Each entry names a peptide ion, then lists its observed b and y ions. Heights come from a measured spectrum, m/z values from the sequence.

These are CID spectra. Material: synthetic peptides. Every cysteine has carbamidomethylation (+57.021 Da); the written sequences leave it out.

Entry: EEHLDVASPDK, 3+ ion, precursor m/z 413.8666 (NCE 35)
	147.11 / 5 y_1
	180.10 / 3 y_3(2+)
	223.62 / 14 y_4(2+)
	255.12 / 1 b_4(2+)
	259.09 / 19 b_2
	259.13 / 19 y_5(2+)
	262.14 / 2 y_2
	308.67 / 5 y_6(2+)
	312.63 / 4 b_5(2+)
	359.19 / 37 y_3
	362.17 / 5 b_6(2+)
	366.18 / 5 y_7(2+)
	396.15 / 14 b_3
	397.69 / 16 b_7(2+)
	422.72 / 1 y_8(2+)
	441.20 / 4 b_8(2+)
	446.22 / 100 y_4
	491.25 / 1 y_9(2+)
	509.24 / 1 b_4
	517.26 / 47 y_5
	547.24 / 4 b_10(2+)
	555.77 / 2 y_10(2+)
	616.33 / 2 y_6
	624.26 / 2 b_5
	723.33 / 3 b_6
	731.36 / 1 y_7
	794.37 / 1 b_7
	881.40 / 1 b_8

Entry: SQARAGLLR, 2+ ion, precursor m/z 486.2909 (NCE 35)
	175.12 / 51 y_1
	216.10 / 22 b_2
	222.12 / 1 b_4(2+)
	265.18 / 5 y_5(2+)
	286.15 / 4 b_6(2+)
	287.14 / 8 b_3
	288.20 / 10 y_2
	342.69 / 4 b_7(2+)
	343.23 / 7 y_6(2+)
	378.75 / 16 y_7(2+)
	399.24 / 4 b_8(2+)
	401.29 / 11 y_3
	443.24 / 31 b_4
	458.31 / 52 y_4
	514.27 / 3 b_5
	529.35 / 55 y_5
	571.29 / 8 b_6
	684.38 / 45 b_7
	685.45 / 36 y_6
	756.48 / 5 y_7
	797.46 / 100 b_8

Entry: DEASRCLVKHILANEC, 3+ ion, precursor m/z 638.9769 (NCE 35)
	179.05 / 2 y_1
	245.08 / 3 b_2
	280.13 / 1 b_5(2+)
	308.09 / 4 y_2
	316.11 / 1 b_3
	360.14 / 1 b_6(2+)
	403.15 / 3 b_4
	416.68 / 1 b_7(2+)
	422.13 / 5 y_3
	466.22 / 2 b_8(2+)
	493.17 / 8 y_4
	542.28 / 1 y_9(2+)
	559.25 / 2 b_5
	598.80 / 2 b_10(2+)
	598.83 / 2 y_10(2+)
	606.26 / 8 y_5
	655.34 / 28 b_11(2+)
	711.88 / 54 b_12(2+)
	719.28 / 3 b_6
	719.34 / 3 y_6
	747.40 / 38 b_13(2+)
	756.89 / 1 y_12(2+)
	800.41 / 3 y_13(2+)
	804.42 / 61 b_14(2+)
	832.36 / 3 b_7
	835.93 / 8 y_14(2+)
	856.40 / 4 y_7
	868.94 / 100 b_15(2+)
	900.45 / 1 y_15(2+)
	931.43 / 15 b_8
	984.49 / 3 y_8
	1059.53 / 2 b_9
	1083.56 / 1 y_9
	1196.58 / 1 b_10
	1196.65 / 1 y_10
	1309.67 / 1 b_11
	1493.79 / 1 b_13

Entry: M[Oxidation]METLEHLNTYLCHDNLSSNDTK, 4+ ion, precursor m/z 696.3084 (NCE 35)
	239.12 / 1 y_4(2+)
	248.16 / 9 y_2
	279.08 / 5 b_2
	326.15 / 1 y_6(2+)
	363.19 / 1 y_3
	377.51 / 1 y_10(3+)
	408.13 / 3 b_3
	430.85 / 2 y_11(3+)
	444.68 / 6 b_7(2+)
	468.55 / 1 y_12(3+)
	477.23 / 1 y_4
	497.23 / 1 y_9(2+)
	501.23 / 3 b_8(2+)
	509.17 / 2 b_4
	522.90 / 1 y_13(3+)
	558.25 / 3 b_9(2+)
	564.26 / 4 y_5
	565.76 / 6 y_10(2+)
	594.60 / 2 y_15(3+)
	597.26 / 3 b_14(3+)
	608.77 / 2 b_10(2+)
	622.26 / 2 b_5
	632.29 / 4 y_16(3+)
	635.60 / 7 b_15(3+)
	645.77 / 6 y_11(2+)
	651.29 / 12 y_6
	673.62 / 10 b_16(3+)
	677.98 / 27 y_17(3+)
	690.30 / 1 b_11(2+)
	702.31 / 3 y_12(2+)
	711.31 / 3 b_17(3+)
	720.99 / 6 y_18(3+)
	740.32 / 2 b_18(3+)
	746.84 / 3 b_12(2+)
	751.30 / 2 b_6
	758.69 / 8 y_19(3+)
	764.38 / 3 y_7
	769.33 / 1 b_19(3+)
	783.85 / 7 y_13(2+)
	792.37 / 23 y_20(3+)
	807.35 / 2 b_20(3+)
	826.86 / 1 b_13(2+)
	834.37 / 8 y_14(2+)
	835.38 / 100 y_21(3+)
	845.69 / 19 b_21(3+)
	878.42 / 17 y_8
	879.37 / 6 b_22(3+)
	888.36 / 3 b_7
	891.39 / 21 y_15(2+)
	895.39 / 2 b_14(2+)
	947.93 / 6 y_16(2+)
	952.90 / 1 b_15(2+)
	993.45 / 6 y_9
	1001.44 / 1 b_8
	1009.92 / 5 b_16(2+)
	1016.46 / 5 y_17(2+)
	1066.47 / 9 b_17(2+)
	1080.98 / 1 y_18(2+)
	1109.98 / 4 b_18(2+)
	1115.49 / 1 b_9
	1130.51 / 3 y_10
	1137.53 / 1 y_19(2+)
	1188.05 / 1 y_20(2+)
	1210.52 / 1 b_20(2+)
	1216.53 / 1 b_10
	1268.03 / 1 b_21(2+)
	1290.54 / 1 y_11
	1379.60 / 1 b_11
	1403.62 / 1 y_12
	1492.68 / 1 b_12
	1566.69 / 1 y_13
	1652.71 / 1 b_13

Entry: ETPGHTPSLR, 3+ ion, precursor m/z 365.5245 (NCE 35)
	144.61 / 1 y_2(2+)
	175.12 / 1 y_1
	188.12 / 1 y_3(2+)
	231.10 / 7 b_2
	236.65 / 3 y_4(2+)
	261.62 / 1 b_5(2+)
	287.17 / 2 y_5(2+)
	288.20 / 3 y_2
	312.14 / 1 b_6(2+)
	355.70 / 3 y_6(2+)
	375.24 / 8 y_3
	384.21 / 46 y_7(2+)
	385.17 / 1 b_4
	404.19 / 1 b_8(2+)
	432.74 / 100 y_8(2+)
	460.73 / 1 b_9(2+)
	472.29 / 3 y_4
	483.26 / 2 y_9(2+)
	573.34 / 1 y_5
	623.28 / 1 b_6
	710.39 / 1 y_6
	767.42 / 1 y_7

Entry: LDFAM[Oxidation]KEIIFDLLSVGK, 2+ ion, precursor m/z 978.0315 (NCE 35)
	303.20 / 4 y_3
	376.19 / 5 b_3
	390.23 / 15 y_4
	447.22 / 2 b_4
	496.29 / 1 y_9(2+)
	503.32 / 5 y_5
	539.29 / 2 b_9(2+)
	594.26 / 7 b_5
	616.40 / 22 y_6
	617.36 / 5 y_11(2+)
	670.33 / 10 b_11(2+)
	681.41 / 2 y_12(2+)
	722.35 / 19 b_6
	726.88 / 10 b_12(2+)
	731.43 / 14 y_7
	754.92 / 10 y_13(2+)
	783.42 / 4 b_13(2+)
	790.44 / 6 y_14(2+)
	826.93 / 5 b_14(2+)
	851.40 / 11 b_7
	863.98 / 100 y_15(2+)
	876.47 / 3 b_15(2+)
	878.50 / 34 y_8
	904.98 / 3 b_16(2+)
	921.49 / 6 y_16(2+)
	964.48 / 14 b_8
	991.58 / 26 y_9
	1077.56 / 19 b_9
	1104.67 / 24 y_10
	1224.63 / 11 b_10
	1233.71 / 32 y_11
	1339.66 / 19 b_11
	1361.80 / 18 y_12
	1452.74 / 5 b_12
	1508.84 / 3 y_13
	1565.83 / 12 b_13
	1579.88 / 1 y_14
	1652.86 / 1 b_14
	1726.94 / 1 y_15
	1751.93 / 3 b_15
	1808.95 / 1 b_16
	1841.97 / 1 y_16

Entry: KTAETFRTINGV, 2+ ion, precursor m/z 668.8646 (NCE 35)
	230.15 / 6 b_2
	289.15 / 7 y_3
	301.19 / 1 b_3
	330.20 / 1 y_6(2+)
	402.23 / 3 y_4
	403.73 / 1 y_7(2+)
	417.73 / 1 b_7(2+)
	430.23 / 12 b_4
	454.25 / 3 y_8(2+)
	468.25 / 3 b_8(2+)
	503.28 / 4 y_5
	524.79 / 20 b_9(2+)
	531.28 / 5 b_5
	554.29 / 7 y_10(2+)
	581.81 / 64 b_10(2+)
	604.82 / 7 y_11(2+)
	610.33 / 37 b_11(2+)
	659.38 / 69 y_6
	678.35 / 3 b_6
	806.45 / 37 y_7
	834.45 / 12 b_7
	907.50 / 57 y_8
	935.49 / 6 b_8
	1036.54 / 26 y_9
	1048.58 / 36 b_9
	1107.58 / 79 y_10
	1162.62 / 2 b_10
	1208.63 / 100 y_11
	1219.64 / 3 b_11

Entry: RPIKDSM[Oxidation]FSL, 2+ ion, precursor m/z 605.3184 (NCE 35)
	219.13 / 10 y_2
	254.16 / 17 b_2
	305.69 / 1 b_5(2+)
	349.20 / 16 b_6(2+)
	366.20 / 8 y_3
	367.25 / 39 b_3
	422.72 / 8 b_7(2+)
	495.34 / 19 b_4
	496.26 / 38 b_8(2+)
	513.24 / 7 y_4
	527.27 / 3 y_9(2+)
	539.77 / 100 b_9(2+)
	600.27 / 2 y_5
	610.37 / 21 b_5
	697.40 / 10 b_6
	715.30 / 3 y_6
	843.39 / 6 y_7
	844.43 / 27 b_7
	956.48 / 7 y_8
	991.50 / 6 b_8
	1053.53 / 8 y_9
	1078.54 / 1 b_9